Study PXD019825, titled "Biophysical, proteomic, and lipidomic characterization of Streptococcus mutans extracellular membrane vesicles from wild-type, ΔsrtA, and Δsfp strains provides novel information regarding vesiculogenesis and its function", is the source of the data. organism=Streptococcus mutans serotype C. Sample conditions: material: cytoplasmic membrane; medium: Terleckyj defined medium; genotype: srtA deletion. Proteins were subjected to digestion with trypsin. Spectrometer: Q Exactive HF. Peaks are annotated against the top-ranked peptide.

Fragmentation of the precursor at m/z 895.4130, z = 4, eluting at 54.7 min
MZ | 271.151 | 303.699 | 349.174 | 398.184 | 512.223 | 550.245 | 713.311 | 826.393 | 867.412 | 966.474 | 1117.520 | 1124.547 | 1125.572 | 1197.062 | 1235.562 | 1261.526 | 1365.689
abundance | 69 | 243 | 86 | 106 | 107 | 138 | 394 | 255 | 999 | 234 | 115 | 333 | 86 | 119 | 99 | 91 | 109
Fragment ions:
y3	349.174
y5	550.245
y6	713.311
y7	826.393
y11	1124.547
y13	1365.689
y18 2+	966.474
y23 2+	1197.062
int. PNW	398.184
int. PNWN	512.223
Shortlist:
  TQPNWNSQTESDTSAGEKDHLQGGALLYSNSDK	good, 90%
PTMs: none; Precursor error: +1.0 ppm; Explained intensity: 53%; Backbone bonds with an ion: 8 of 32; Protein match: Glucosyltransferase-S (gtfD, P49331); Residues: 353-385; Neutral mass: 3577.623 Da; Residues the ladder does not order: T1-E10, S11-A15, G16-H20, L21-Q22, G23-L26, S29-N30, S31-K33